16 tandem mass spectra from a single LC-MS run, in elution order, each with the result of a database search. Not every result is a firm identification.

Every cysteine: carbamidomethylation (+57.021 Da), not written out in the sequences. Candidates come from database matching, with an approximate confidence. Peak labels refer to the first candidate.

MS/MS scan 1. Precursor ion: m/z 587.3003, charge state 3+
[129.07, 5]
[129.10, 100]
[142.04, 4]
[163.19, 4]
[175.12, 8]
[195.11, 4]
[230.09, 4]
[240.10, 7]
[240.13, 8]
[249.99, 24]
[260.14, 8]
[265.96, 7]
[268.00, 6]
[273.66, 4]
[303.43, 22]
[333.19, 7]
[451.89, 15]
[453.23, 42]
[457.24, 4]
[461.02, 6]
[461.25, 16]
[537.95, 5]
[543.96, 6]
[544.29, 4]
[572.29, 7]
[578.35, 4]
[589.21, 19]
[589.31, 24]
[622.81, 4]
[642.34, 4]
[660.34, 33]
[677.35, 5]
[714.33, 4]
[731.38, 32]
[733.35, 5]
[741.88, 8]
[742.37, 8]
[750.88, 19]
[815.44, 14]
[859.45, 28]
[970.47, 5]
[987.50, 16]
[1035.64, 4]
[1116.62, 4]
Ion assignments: 175.12 [y1]; 333.19 [y3]; 461.25 [y4]; 589.31 [y5]; 660.34 [y6]; 731.38 [y7]; 859.45 [y8]; 987.50 [y9]; 750.88 [y13²⁺]; 260.14 [b2]; 572.29 [y5-NH3]; 642.34 [y6-H2O]; 970.47 [y9-NH3]; 677.35 [y12-H2O²⁺]; 741.88 [y13-H2O²⁺]; 742.37 [y13-NH3²⁺]
Proposed peptides: {"MKEQQKQQAAQQASR": "99%"}
Share of listed intensity explained: 40%

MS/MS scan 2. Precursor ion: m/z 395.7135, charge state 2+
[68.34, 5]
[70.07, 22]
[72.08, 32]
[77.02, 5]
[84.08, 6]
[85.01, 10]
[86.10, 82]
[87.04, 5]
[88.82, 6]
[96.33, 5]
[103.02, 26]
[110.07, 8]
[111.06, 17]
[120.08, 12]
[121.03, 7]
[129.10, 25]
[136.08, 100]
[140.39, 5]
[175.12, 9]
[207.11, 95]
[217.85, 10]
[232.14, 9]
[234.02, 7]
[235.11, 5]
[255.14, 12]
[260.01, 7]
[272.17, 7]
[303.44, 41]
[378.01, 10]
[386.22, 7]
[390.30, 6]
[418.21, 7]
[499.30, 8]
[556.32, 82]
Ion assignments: 175.12 [y1]; 272.17 [y2]; 386.22 [y3]; 499.30 [y4]; 556.32 [y5]; 235.11 [b2]; 255.14 [y2-NH3]; 207.11 [a2]; 70.07 [P immonium]; 86.10 [L/I immonium]; 136.08 [Y immonium]
Proposed peptides: {"AYGINPR": "99%"}
Share of listed intensity explained: 61%

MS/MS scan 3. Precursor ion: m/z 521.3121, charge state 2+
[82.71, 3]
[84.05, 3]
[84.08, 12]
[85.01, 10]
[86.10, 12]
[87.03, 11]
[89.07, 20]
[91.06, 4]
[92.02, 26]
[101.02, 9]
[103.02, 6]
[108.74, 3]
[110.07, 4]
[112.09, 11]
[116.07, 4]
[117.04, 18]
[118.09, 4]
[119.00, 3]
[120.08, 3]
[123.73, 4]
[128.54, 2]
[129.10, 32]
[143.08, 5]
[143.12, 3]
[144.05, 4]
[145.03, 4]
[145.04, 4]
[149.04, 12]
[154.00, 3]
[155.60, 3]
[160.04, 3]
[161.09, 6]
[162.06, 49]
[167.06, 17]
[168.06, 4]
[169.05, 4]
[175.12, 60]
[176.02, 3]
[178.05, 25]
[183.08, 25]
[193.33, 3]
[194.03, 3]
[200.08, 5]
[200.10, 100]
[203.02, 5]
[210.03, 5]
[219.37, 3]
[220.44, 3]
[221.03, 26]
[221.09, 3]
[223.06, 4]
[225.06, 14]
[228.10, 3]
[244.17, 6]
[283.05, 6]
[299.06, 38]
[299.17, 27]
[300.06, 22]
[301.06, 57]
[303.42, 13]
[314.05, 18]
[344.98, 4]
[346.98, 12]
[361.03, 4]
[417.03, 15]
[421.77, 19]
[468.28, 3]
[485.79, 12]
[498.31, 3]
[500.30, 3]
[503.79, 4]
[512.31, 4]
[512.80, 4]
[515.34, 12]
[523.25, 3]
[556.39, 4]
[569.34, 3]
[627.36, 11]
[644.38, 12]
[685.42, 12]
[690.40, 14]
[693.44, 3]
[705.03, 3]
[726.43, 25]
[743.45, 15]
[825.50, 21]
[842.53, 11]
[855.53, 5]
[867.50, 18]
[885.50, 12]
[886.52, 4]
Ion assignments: 175.12 [y1]; 515.34 [y4]; 644.38 [y5]; 743.45 [y6]; 842.53 [y7]; 421.77 [y7²⁺]; 485.79 [y8²⁺]; 200.10 [b2]; 299.17 [b3]; 867.50 [b8]; 498.31 [y4-NH3]; 627.36 [y5-NH3]; 726.43 [y6-NH3]; 825.50 [y7-NH3]; 183.08 [b2-NH3]; 512.31 [parent-H2O²⁺]; 512.80 [parent-NH3²⁺]; 84.05 [E-H2O immonium]; 86.10 [L/I immonium]; 112.09 [R-NH3 immonium]
Proposed peptides: {"AQVVEALRR": "99%"}
Share of listed intensity explained: 38%

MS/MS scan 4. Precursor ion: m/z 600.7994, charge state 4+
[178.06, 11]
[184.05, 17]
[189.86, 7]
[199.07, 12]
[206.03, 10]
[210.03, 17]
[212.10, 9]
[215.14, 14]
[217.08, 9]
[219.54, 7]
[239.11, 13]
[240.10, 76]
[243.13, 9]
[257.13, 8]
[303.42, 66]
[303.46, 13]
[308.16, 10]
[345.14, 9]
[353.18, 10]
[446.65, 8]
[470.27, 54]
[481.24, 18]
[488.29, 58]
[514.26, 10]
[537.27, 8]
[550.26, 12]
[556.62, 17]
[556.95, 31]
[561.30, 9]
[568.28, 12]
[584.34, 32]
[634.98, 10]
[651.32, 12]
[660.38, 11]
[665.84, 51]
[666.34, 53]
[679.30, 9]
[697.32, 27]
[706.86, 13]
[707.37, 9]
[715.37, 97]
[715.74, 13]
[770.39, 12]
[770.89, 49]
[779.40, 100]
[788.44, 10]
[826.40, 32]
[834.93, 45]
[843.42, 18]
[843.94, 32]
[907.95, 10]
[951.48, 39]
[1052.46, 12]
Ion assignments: 561.30 [y4]; 660.38 [y5]; 665.84 [y10²⁺]; 715.37 [y11²⁺]; 779.40 [y12²⁺]; 843.42 [y13²⁺]; 907.95 [y14²⁺]; 951.48 [y15²⁺]; 257.13 [b2]; 514.26 [y8-H2O²⁺]; 706.86 [y11-NH3²⁺]; 770.39 [y12-H2O²⁺]; 770.89 [y12-NH3²⁺]; 834.93 [y13-NH3²⁺]; 239.11 [b2-H2O]; 240.10 [b2-NH3]; 353.18 [b3-NH3]; 481.24 [b4-H2O]; 568.28 [b5-H2O]; 697.32 [b6-H2O]; 199.07 [int. ES-H2O]; 215.14 [int. LE-CO]; 217.08 [int. ES]; 243.13 [int. LE]; 345.14 [int. SEQ]; 666.34 [y10²⁺ 13C]
Proposed peptides: {"QQLESEQQVEREQQVEREK": "99%"}
Share of listed intensity explained: 58%

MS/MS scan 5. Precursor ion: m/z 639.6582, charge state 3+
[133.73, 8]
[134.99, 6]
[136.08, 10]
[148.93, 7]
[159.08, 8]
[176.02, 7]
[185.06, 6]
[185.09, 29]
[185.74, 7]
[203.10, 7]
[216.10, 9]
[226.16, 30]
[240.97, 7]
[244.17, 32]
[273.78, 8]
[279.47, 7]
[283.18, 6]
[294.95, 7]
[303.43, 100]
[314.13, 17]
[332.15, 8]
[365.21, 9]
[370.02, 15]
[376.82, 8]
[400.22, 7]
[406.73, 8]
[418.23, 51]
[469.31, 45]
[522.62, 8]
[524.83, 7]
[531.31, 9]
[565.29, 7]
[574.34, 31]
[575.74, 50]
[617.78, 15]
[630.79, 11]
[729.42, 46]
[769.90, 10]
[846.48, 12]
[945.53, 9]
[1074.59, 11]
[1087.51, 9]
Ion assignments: 418.23 [y4]; 531.31 [y5]; 729.42 [y7]; 365.21 [y7²⁺]; 769.90 [y14²⁺]; 159.08 [b2]; 216.10 [b3]; 1087.51 [b10]; 400.22 [y4-H2O]; 406.73 [y8-H2O²⁺]; 136.08 [Y immonium]
Proposed peptides: {"TGGYSYKDSKTPTLPSSK": "90%"}
Share of listed intensity explained: 25%

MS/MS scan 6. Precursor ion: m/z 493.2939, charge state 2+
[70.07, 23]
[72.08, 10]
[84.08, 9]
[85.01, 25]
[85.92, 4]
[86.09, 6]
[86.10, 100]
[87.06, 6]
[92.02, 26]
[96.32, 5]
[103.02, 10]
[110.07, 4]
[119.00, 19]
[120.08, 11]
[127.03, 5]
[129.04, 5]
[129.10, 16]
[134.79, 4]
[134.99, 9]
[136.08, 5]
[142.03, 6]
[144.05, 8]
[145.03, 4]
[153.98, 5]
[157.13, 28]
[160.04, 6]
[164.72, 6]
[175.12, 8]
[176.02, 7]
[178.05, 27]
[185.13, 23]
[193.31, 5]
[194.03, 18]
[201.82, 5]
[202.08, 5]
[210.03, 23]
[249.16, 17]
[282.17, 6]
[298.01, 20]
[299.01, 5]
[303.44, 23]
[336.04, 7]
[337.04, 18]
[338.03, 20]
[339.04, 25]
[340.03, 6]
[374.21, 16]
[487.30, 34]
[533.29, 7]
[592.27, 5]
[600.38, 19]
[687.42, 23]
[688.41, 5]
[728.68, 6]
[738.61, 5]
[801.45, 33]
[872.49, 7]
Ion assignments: 175.12 [y1]; 374.21 [y3]; 487.30 [y4]; 600.38 [y5]; 687.42 [y6]; 801.45 [y7]; 872.49 [y8]; 185.13 [b2]; 157.13 [a2]; 86.10 [L/I immonium]; 87.06 [N immonium]
Proposed peptides: {"LANSLLAQR": "99%"}
Share of listed intensity explained: 38%

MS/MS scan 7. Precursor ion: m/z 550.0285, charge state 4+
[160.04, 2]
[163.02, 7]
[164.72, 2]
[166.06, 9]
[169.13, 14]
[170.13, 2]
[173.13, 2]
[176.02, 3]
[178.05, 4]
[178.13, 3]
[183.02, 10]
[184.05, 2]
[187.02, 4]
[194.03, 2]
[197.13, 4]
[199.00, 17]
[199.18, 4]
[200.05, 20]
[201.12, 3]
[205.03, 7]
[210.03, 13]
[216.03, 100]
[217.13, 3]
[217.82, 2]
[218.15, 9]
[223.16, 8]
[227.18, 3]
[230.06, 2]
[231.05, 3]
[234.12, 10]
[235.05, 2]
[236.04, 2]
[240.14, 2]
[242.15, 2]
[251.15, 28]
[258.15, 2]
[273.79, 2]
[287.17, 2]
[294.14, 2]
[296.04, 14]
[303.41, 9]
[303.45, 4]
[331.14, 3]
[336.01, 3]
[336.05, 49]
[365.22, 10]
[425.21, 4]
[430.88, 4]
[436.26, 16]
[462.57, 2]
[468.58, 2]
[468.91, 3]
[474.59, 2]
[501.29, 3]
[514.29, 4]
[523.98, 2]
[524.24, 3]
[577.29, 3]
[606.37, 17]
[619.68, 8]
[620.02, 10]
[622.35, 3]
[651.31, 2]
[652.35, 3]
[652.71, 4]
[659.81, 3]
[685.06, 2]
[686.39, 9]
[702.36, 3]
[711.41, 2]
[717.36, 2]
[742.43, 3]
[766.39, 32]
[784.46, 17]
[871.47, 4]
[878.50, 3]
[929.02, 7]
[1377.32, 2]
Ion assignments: 218.15 [y2]; 365.22 [y3]; 436.26 [y4]; 606.37 [y6]; 251.15 [b2]; 524.24 [b5]; 652.35 [b6]; 766.39 [b7]; 659.81 [b11²⁺]; 201.12 [y2-NH3]; 651.31 [b11-NH3²⁺]; 223.16 [a2]; 242.15 [int. GLA]; 331.14 [int. ICG]
Proposed peptides: {"LHSGEKNYKCTICGLAFAK": "99%"}
Share of listed intensity explained: 23%

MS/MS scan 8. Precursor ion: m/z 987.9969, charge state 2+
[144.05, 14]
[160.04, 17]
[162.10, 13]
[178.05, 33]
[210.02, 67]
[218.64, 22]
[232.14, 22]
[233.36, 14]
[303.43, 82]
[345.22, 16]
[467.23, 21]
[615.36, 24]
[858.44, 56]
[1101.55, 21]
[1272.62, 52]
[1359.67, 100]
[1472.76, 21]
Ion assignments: 232.14 [y2]; 345.22 [y3]; 615.36 [y6]; 858.44 [y9]; 1101.55 [y12]; 1272.62 [y14]; 1359.67 [y15]; 1472.76 [y16]
Proposed peptides: {"SVSASAISGNSGVGADAQAIGR": "90%"}
Share of listed intensity explained: 52%

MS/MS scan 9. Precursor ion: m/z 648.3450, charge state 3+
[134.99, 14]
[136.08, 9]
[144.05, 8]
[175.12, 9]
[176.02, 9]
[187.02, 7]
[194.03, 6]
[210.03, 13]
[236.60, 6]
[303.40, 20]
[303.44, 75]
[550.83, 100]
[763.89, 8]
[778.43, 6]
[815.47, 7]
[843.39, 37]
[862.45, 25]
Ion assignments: 175.12 [y1]; 550.83 [y9²⁺]; 843.39 [b7]; 763.89 [b13²⁺]
Proposed peptides: {"AEERLEDERLATIIER": "60%"}

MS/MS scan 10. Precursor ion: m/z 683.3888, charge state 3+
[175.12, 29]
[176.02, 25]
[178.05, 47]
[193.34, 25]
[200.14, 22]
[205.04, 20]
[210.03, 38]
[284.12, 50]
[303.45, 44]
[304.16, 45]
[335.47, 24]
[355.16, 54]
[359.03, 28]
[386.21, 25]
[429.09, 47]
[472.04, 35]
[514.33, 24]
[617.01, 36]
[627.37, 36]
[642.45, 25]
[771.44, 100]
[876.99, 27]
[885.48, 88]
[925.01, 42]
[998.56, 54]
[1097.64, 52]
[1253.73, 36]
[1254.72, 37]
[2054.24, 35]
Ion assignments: 175.12 [y1]; 304.16 [y2]; 771.44 [y6]; 885.48 [y7]; 998.56 [y8]; 1097.64 [y9]; 1253.73 [y11]; 627.37 [y11²⁺]; 925.01 [y17²⁺]; 617.01 [y17³⁺]; 200.14 [b2]; 284.12 [int. PAD]; 355.16 [int. PADA]
Proposed peptides: {"AKPADALQGVVLNPKLEER": "90%"}
Share of listed intensity explained: 56%

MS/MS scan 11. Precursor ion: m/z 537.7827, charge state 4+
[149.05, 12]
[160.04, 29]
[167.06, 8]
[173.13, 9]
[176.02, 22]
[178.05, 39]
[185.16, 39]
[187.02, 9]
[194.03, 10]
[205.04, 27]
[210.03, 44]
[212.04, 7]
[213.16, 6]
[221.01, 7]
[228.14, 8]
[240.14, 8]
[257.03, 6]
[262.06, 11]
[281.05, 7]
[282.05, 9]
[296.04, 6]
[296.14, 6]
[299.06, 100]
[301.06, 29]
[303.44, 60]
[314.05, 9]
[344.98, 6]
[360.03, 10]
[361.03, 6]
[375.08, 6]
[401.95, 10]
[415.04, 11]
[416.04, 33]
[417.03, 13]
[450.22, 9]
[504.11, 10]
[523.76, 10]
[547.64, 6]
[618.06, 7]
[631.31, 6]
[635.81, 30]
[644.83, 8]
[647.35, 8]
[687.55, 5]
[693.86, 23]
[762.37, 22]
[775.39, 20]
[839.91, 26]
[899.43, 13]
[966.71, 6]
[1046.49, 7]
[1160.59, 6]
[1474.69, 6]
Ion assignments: 647.35 [y6]; 762.37 [y7]; 899.43 [y8]; 450.22 [y8²⁺]; 1046.49 [y9]; 523.76 [y9²⁺]; 693.86 [y12²⁺]; 775.39 [y13²⁺]; 839.91 [y14²⁺]; 213.16 [b2]; 635.81 [y11-NH3²⁺]; 185.16 [a2]
Proposed peptides: {"IVGSIEYVQLFHDESGKAR": "90%"}
Share of listed intensity explained: 25%

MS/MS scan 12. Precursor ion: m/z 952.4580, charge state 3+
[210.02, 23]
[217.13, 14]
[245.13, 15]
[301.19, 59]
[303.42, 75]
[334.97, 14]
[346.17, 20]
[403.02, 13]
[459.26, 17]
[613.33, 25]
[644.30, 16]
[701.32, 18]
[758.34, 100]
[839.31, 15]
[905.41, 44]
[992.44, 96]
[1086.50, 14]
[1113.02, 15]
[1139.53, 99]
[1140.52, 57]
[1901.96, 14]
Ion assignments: 301.19 [y3]; 644.30 [y7]; 701.32 [y8]; 758.34 [y9]; 905.41 [y10]; 992.44 [y11]; 1139.53 [y12]; 1113.02 [y24²⁺]; 613.33 [b6-H2O]; 217.13 [int. PF-CO]; 245.13 [int. PF]; 346.17 [int. TPF]; 459.26 [int. PFTL]
Proposed peptides: {"ATPFTLPNKASSNGGSSVFSFGGGNGDGPK": "90%"}
Share of listed intensity explained: 71%

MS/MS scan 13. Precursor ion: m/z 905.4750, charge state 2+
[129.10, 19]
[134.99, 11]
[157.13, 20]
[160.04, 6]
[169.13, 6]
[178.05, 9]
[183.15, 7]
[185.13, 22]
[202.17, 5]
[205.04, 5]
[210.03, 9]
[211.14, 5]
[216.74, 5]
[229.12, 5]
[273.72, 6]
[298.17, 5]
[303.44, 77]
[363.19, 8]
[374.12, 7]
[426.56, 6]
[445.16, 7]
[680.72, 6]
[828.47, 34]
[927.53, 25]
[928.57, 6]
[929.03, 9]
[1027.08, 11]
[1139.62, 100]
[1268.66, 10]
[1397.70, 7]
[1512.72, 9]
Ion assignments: 828.47 [y9]; 1139.62 [y12]; 1268.66 [y13]; 1397.70 [y14]; 1512.72 [y15]; 185.13 [b2]; 157.13 [a2]; 229.12 [int. LD]; 374.12 [int. DEE]
Proposed peptides: {"AILDEEPDVGAGVANALR": "90%"}
Share of listed intensity explained: 46%

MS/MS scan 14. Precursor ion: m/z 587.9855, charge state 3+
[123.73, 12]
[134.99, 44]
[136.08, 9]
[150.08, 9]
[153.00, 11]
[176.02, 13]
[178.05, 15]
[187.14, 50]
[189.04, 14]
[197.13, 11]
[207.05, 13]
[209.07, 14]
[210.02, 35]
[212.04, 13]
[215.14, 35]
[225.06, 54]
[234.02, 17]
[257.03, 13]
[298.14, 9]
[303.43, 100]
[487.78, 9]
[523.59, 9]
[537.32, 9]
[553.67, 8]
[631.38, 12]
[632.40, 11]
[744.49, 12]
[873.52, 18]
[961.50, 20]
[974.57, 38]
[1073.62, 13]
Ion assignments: 631.38 [y6]; 873.52 [y8]; 974.57 [y9]; 487.78 [y9²⁺]; 1073.62 [y10]; 537.32 [y10²⁺]; 215.14 [a2]
Proposed peptides: {"EIMDTVVTELGTAVKR": "90%"}
Share of listed intensity explained: 20%

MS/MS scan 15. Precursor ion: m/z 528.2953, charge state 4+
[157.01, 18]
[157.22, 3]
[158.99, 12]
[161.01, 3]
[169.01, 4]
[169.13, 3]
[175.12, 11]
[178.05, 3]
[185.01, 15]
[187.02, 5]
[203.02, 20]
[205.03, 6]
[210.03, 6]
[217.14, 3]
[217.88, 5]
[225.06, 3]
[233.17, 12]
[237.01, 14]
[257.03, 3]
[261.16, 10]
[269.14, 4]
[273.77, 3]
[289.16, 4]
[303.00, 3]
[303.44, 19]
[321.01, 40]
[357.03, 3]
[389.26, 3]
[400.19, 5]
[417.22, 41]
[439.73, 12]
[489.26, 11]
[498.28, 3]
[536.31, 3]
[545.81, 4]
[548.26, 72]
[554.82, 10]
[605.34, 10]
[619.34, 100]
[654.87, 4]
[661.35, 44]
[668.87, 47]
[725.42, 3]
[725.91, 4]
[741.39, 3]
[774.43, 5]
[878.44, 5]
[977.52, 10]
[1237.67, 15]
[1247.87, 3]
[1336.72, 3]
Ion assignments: 175.12 [y1]; 289.16 [y2]; 417.22 [y3]; 548.26 [y4]; 661.35 [y5]; 774.43 [y6]; 261.16 [b2]; 498.28 [b8²⁺]; 554.82 [b9²⁺]; 1237.67 [b10]; 619.34 [b10²⁺]; 668.87 [b11²⁺]; 725.42 [b12²⁺]; 400.19 [y3-NH3]; 545.81 [b9-H2O²⁺]; 233.17 [a2]; 725.91 [b12²⁺ 13C]
Proposed peptides: {"FLVHNVRELEVLLMQNR": "99%"}
Share of listed intensity explained: 60%

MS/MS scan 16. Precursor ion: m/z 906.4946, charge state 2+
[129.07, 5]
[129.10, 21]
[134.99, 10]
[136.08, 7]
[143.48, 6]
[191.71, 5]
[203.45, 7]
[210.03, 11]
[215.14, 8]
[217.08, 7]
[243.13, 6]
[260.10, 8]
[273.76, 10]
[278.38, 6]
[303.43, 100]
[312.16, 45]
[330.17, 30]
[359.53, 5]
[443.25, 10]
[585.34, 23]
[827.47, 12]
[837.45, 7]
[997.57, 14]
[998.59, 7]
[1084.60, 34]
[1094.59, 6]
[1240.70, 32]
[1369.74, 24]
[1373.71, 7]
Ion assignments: 585.34 [y5]; 827.47 [y7]; 997.57 [y9]; 1084.60 [y10]; 1240.70 [y12]; 1369.74 [y13]; 217.08 [b2]; 330.17 [b3]; 443.25 [b4]; 129.10 [y1-H2O]; 312.16 [b3-H2O]; 215.14 [int. TL]; 243.13 [int. LE]
Proposed peptides: {"DTLLEGVSGILEHSLTK": "99%"}
Share of listed intensity explained: 56%

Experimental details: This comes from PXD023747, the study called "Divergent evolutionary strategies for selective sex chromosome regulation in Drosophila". The analysed material came from Drosophila virilis. The study asks how the dosage compensation complex selects X-chromosome binding sites in Drosophila virilis compared with D. melanogaster. FLAG-tagged virilis MSL2 was affinity-purified and its interacting proteins identified by label-free mass spectrometry against FLAG-only control pull-downs, with 4 biological replicates each. Sample details: treatment: FLAG pull-down of MSL2vir-FLAG; extract: anti-FLAG affinity purification, on-bead tryptic digest. Proteins were proteolysed with trypsin. Fragmentation was carried out by HCD, with Q Exactive HF as the instrument.